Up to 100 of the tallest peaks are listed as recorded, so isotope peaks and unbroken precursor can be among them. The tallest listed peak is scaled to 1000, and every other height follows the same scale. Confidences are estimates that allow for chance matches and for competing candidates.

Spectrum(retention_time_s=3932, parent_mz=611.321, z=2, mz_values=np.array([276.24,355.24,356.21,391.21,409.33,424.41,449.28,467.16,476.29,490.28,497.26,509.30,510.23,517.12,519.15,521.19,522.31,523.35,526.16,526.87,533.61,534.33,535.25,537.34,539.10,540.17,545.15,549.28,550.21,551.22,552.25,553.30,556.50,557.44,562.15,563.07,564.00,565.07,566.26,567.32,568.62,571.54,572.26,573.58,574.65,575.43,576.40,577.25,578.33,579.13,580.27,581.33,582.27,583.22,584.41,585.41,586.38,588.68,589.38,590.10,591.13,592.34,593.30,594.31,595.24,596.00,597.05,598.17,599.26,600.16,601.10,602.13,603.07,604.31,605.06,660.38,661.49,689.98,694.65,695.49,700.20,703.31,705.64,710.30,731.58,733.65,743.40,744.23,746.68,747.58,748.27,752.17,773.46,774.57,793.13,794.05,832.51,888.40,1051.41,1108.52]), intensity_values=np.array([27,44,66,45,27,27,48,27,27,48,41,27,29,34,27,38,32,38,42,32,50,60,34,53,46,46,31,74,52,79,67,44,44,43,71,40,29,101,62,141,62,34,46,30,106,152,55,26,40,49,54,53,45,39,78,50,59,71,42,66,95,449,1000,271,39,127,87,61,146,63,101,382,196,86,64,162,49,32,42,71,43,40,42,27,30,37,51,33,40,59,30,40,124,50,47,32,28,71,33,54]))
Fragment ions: 276.24 y2 +EK | 391.21 y3 +D | 490.28 y4 +V | 660.38 y6 +GL | 773.46 y7 +L | 888.40 y8 +D | 1051.41 y9 +Y | 1108.52 y10 +G | 449.28 b4 | 562.15 b5 +L | 601.10 b6-H2O | 602.13 p-H2O^2 | 661.49 y6 isotope | 774.57 y7 isotope
Leading candidate: IGYDLGLVDEK
Estimated confidence: 99%
PTMs: none; Molecular formula: C55H88N12O19; Calculated monoisotopic mass: 1220.6289 Da; Bond coverage: 8 of 10; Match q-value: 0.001; Protein: tRNA uridine 5-carboxymethylaminomethyl modification enzyme MnmG (mnmG, P53362); Position in protein: 448-458; Neutral mass: 1220.627 Da; Order not fixed by the main ion series: G6-L7, E10-K11

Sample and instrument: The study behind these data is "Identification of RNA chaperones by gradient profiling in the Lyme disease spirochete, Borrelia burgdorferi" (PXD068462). Sample organism: Borreliella burgdorferi. Cell lysate separated on 10-40% glycerol gradient into 20 fractions; filter-aided SDS/urea digestion with trypsin, C18 desalting; nanoAcquity BEH C18 nanoLC, LTQ Orbitrap Velos, top-10 data-dependent CID, label-free. The proteins had been digested by trypsin. Recorded with CID fragmentation (instrument: LTQ Orbitrap Velos). Fragments were measured at unit resolution, so match them within 0.5 m/z.